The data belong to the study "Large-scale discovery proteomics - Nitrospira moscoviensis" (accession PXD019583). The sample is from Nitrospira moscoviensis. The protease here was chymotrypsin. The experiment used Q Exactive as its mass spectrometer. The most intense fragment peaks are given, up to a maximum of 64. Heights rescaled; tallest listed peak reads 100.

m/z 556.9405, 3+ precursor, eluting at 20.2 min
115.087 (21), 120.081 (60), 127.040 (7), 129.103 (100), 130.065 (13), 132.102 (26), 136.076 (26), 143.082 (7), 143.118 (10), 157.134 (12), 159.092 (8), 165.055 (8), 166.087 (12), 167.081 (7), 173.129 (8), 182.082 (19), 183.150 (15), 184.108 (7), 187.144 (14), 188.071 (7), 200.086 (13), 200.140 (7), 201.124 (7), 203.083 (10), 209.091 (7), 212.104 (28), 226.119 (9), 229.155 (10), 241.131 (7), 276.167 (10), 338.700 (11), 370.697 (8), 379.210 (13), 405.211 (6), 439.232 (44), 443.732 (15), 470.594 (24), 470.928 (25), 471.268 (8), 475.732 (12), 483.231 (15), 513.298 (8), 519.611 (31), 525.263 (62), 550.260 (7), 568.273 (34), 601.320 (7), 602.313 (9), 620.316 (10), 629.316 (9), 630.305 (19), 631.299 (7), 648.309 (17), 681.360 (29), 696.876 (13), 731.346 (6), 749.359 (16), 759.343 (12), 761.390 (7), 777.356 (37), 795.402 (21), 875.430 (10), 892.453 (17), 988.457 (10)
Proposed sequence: ENRTFEPNLETRY
Match confidence: confident
PTMs: none
Share of listed intensity explained: 38%
Cleavages seen: 7 of 12
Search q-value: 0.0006
Measured neutral mass: 1667.800 Da
Order taken from the database: E1-F5, T11-R12
Fragment annotation:
115.087 21 ?
120.081 60 imm F
127.040 7 ?
129.103 100 ?
130.065 13 ?
132.102 26 ?
136.076 26 imm Y
143.082 7 ?
143.118 10 ?
157.134 12 ?
159.092 8 ?
165.055 8 ?
166.087 12 ?
167.081 7 ?
173.129 8 ?
182.082 19 y1
183.150 15 ?
184.108 7 ?
187.144 14 ?
188.071 7 ?
200.086 13 ?
200.140 7 ?
201.124 7 ?
203.083 10 ?
209.091 7 ?
212.104 28 ?
226.119 9 ?
229.155 10 ?
241.131 7 ?
276.167 10 ?
338.700 11 ?
370.697 8 ?
379.210 13 ?
405.211 6 ?
439.232 44 y3
443.732 15 ?
470.594 24 ?
470.928 25 ?
471.268 8 ?
475.732 12 ?
483.231 15 b4-H2O
513.298 8 ?
519.611 31 ?
525.263 62 ?
550.260 7 y4-H2O
568.273 34 y4
601.320 7 ?
602.313 9 ?
620.316 10 a5
629.316 9 ?
630.305 19 b5-H2O
631.299 7 ?
648.309 17 b5
681.360 29 y5
696.876 13 ?
731.346 6 ?
749.359 16 a6
759.343 12 b6-H2O
761.390 7 ?
777.356 37 b6
795.402 21 y6
875.430 10 y7-NH3
892.453 17 y7
988.457 10 b8